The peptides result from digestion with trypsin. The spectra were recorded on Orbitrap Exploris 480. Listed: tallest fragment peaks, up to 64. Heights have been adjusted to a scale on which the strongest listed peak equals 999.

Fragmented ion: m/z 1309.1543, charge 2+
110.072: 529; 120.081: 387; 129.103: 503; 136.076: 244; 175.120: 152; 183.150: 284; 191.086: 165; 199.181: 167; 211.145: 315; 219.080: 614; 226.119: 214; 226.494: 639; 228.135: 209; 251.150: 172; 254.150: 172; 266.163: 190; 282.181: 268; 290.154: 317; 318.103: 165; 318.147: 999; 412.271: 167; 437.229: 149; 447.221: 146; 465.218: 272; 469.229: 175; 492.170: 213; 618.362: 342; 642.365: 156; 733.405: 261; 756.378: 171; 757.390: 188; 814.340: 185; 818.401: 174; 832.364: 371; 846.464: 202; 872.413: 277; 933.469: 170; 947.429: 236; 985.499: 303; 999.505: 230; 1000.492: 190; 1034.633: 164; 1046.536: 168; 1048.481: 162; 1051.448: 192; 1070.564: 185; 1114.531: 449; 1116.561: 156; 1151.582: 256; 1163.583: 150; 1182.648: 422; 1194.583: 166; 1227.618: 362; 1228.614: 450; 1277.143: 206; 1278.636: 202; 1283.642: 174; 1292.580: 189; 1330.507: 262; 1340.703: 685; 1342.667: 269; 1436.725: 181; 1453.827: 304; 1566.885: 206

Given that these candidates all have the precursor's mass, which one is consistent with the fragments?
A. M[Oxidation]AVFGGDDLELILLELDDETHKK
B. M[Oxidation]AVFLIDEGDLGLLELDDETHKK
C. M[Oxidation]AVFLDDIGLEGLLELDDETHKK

Answer: A (M[Oxidation]AVFGGDDLELILLELDDETHKK).

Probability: 0.99
Labelled peaks:
318.147 b3
1340.703 y11
219.080 b2
110.072 Imm-H
129.103 y1-H2O
1228.614 y10 isotope
1114.531 y9
120.081 Imm-F
1227.618 y10
290.154 a3
985.499 y8
872.413 y7
465.218 b4
1566.885 y13
1051.448 b10
757.390 y6
254.150 b3-CH4SO
412.271 y3
191.086 a2
642.365 y5